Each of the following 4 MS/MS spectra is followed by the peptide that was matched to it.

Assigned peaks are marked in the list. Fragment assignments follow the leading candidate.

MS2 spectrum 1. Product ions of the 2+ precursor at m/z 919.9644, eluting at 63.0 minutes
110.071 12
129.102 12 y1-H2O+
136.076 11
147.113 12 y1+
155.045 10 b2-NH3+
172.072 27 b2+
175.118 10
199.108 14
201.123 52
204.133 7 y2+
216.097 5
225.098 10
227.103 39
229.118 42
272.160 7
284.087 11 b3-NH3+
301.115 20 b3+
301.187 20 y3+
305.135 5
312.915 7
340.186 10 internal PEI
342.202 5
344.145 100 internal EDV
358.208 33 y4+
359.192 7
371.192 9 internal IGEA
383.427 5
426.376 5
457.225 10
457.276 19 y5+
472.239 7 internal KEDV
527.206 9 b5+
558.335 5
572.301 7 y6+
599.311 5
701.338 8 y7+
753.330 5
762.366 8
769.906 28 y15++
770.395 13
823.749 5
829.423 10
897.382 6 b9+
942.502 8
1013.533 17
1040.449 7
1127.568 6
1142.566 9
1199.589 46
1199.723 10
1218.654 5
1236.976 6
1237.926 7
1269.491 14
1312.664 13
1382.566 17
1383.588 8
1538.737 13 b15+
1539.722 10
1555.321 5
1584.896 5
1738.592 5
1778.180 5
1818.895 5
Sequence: GNEPEIGEALKEDVGPGK
Conf.: 99%

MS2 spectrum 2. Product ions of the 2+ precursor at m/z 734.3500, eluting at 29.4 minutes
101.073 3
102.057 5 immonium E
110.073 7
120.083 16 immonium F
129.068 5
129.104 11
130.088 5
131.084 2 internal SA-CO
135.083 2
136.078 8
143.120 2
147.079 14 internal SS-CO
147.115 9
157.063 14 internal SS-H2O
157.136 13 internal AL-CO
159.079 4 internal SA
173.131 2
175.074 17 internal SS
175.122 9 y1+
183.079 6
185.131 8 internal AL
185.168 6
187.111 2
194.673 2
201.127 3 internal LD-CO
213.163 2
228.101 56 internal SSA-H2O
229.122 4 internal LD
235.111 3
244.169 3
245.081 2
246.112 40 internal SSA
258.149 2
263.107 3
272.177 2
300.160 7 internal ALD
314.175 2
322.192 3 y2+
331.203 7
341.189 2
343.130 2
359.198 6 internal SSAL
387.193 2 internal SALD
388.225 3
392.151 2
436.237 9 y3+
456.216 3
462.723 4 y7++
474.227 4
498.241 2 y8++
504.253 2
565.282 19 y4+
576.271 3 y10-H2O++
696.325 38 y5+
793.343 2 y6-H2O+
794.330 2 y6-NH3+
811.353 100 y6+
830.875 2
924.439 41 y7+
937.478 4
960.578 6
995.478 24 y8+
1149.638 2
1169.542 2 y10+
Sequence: (+43.01)-VRSSALDMENFR
Conf.: 99%

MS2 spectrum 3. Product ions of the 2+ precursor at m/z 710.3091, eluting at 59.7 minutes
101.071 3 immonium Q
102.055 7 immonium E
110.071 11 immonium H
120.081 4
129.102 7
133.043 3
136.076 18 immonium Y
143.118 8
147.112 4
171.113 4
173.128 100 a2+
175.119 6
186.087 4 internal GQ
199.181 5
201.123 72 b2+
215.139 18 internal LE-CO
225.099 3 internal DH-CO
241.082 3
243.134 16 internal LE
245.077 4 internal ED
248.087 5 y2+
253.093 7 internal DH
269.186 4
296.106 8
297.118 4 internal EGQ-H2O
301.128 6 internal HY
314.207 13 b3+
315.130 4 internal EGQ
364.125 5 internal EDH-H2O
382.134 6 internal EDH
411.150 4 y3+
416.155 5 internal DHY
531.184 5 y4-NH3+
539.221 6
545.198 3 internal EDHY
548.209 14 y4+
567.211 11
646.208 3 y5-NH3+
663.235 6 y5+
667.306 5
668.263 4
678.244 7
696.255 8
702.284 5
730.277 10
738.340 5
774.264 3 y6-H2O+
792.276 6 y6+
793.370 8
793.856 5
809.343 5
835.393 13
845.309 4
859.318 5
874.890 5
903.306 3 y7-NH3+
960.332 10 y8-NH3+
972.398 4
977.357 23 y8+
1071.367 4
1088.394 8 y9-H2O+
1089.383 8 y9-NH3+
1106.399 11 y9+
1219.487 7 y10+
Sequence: SLLEGQEDHYN(+0.98)N
Conf.: 90%
Runners-up: SLLEGQEDHYNN(+0.98) [10%]

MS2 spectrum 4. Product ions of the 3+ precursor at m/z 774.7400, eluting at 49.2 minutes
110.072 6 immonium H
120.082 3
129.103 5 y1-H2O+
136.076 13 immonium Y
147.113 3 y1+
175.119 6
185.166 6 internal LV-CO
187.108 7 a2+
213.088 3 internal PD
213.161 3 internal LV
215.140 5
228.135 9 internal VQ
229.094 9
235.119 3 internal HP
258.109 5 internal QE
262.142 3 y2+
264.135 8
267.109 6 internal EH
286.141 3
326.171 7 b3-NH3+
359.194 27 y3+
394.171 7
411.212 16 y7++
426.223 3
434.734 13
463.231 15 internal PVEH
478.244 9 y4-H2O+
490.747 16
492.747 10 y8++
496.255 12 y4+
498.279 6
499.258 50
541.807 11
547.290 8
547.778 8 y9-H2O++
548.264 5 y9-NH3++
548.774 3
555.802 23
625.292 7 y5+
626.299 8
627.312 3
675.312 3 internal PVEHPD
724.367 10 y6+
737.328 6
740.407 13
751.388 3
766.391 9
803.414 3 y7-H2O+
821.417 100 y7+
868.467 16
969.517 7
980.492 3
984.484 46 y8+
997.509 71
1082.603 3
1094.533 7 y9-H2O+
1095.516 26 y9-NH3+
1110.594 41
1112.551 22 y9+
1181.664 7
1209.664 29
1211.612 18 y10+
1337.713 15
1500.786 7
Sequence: DVKRELQELVQYPVEHPDK
Conf.: 90%

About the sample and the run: Sample species: Homo sapiens. Fragmentation was done with HCD.